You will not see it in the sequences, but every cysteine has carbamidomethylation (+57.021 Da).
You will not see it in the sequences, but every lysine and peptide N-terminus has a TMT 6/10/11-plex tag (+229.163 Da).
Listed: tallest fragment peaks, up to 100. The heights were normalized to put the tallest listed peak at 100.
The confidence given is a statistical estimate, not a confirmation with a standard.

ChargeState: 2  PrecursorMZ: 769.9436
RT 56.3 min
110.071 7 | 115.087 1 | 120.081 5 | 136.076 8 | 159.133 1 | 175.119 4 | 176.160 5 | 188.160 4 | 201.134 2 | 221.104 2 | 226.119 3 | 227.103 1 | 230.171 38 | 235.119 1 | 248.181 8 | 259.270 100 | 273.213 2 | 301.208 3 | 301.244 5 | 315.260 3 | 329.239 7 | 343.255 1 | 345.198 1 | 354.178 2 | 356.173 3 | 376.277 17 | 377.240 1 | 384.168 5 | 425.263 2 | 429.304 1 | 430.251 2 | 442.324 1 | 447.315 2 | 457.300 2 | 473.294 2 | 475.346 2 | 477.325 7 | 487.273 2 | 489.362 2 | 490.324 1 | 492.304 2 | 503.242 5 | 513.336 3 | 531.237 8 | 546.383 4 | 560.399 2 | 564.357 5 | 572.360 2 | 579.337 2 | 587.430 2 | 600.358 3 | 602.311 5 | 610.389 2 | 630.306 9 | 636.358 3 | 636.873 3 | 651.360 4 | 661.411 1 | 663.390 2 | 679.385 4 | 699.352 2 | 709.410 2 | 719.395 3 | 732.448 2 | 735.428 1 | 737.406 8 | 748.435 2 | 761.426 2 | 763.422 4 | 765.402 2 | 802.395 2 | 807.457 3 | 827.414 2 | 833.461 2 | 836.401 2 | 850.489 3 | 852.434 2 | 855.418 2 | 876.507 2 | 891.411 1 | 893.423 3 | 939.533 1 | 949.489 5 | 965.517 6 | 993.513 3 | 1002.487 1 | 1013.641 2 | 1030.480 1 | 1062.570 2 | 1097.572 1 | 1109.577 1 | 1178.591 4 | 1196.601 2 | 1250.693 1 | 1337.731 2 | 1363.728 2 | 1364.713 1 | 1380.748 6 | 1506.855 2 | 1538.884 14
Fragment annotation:
136.076  immonium Y
230.171  cleaved tag
273.213  a1
301.208  b1
376.277  y1
430.251  b2
477.325  y2
487.273  b3
572.360  a4
600.358  b4
663.390  y4
735.428  a5
763.422  b5
876.507  b6
939.533  y6
1062.570  b8
1538.884  parent
Top candidate: AEGLYIADTK
How sure: highly likely
Elemental formula: C64[13C]8H117N13[15N]2O21 | Theoretical neutral mass: 1537.8758 Da | Share of listed intensity explained: 25% | Backbone bonds with an ion: 8 of 9 | From protein: Putative metal-sulfur cluster biosynthesis proteins YuaD (yuaD, O32079) | Location: 9-18 | Measured neutral mass: 1537.873 Da | Stretches of unproven order: A7-D8

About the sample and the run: Sample source (organism): Bacillus subtilis PY79. The sample: strain: PY79; material: mature spores; extract: high pH reversed-phase peptide fraction; fraction: 3. Digestion of the proteins employed trypsin. The data come from Orbitrap Fusion.